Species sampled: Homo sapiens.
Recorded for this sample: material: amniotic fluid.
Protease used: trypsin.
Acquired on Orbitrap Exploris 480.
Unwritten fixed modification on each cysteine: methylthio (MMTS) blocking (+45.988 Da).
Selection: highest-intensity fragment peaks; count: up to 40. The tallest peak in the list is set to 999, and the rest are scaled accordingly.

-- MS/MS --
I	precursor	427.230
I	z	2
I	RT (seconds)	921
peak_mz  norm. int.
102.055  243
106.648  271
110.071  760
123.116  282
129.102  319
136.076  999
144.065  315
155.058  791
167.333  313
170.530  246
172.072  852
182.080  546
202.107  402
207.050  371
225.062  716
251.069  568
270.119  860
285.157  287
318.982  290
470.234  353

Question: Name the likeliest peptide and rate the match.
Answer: GNLVSIHN
Confidence: confident, 98%

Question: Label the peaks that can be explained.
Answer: y2+ = 270.119, y4+ = 470.234, b2+ = 172.072, b3+ = 285.157, imm H = 110.071

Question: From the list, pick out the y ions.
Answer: y2 and y4.

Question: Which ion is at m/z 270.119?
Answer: The peak at m/z 270.119 comes from y2+, that is, the last 2 residues (HN), charge 1+.

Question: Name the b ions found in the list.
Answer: b2 and b3.